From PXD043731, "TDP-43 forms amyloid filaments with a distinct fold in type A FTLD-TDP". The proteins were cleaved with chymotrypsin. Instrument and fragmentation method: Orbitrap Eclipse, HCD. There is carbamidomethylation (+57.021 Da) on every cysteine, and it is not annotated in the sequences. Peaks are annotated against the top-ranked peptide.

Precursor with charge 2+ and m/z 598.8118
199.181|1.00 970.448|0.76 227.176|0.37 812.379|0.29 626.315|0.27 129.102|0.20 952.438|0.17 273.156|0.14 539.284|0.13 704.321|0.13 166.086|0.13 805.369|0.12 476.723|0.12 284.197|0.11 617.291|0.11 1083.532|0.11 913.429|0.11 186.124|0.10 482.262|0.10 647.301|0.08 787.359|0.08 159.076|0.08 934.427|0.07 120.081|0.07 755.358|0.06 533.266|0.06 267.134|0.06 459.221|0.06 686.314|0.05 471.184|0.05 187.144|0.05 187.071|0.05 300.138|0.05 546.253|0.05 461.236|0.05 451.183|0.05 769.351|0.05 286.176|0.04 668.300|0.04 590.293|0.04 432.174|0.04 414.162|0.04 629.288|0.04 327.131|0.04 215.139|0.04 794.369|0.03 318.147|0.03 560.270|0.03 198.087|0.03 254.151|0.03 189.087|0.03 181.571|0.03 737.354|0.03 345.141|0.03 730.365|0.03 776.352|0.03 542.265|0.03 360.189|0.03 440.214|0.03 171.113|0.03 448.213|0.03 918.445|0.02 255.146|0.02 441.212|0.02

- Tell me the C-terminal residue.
  Phenylalanine [F].

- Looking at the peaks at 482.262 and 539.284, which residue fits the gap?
  Delta = 57.022; match: glycine (G) (residue mass 57.021).

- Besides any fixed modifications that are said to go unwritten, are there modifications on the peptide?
  No, there is none to report.

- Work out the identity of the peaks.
  166.086 y(1), 267.134 y(2), 482.262 y(4), 539.284 y(5), 626.315 y(6), 755.358 y(7), 812.379 y(8), 913.429 y(9), 970.448 y(10), 1083.532 y(11), 542.265 y(11)++, 227.176 b(2), 284.197 b(3), 737.354 y(7)-H2O, 794.369 y(8)-H2O, 448.213 y(9)-H2O++, 952.438 y(10)-H2O, 476.723 y(10)-H2O++, 533.266 y(11)-H2O++, 199.181 a(2), 590.293 precursor-NH3++, 159.076 internal GT, 171.113 internal LG, 186.124 internal GK, 187.071 internal GE, 189.087 internal ST, 255.146 internal SGK-H2O, 273.156 internal SGK, 345.141 internal GTGE, 360.189 internal SGKS, 120.081 immonium F

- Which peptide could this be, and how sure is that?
  LLGTGESGKSTF (confidence 0.99)

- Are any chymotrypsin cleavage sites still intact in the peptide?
  Yes, 2; the enzyme did not cut after L1 and L2.

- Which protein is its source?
  Guanine nucleotide-binding protein subunit alpha-11 (GNA11, P29992), residues 44 to 55; it is shared, with other genes numbering 2.

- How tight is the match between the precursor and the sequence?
  Theoretical m/z 598.8115; mass error +0.5 ppm.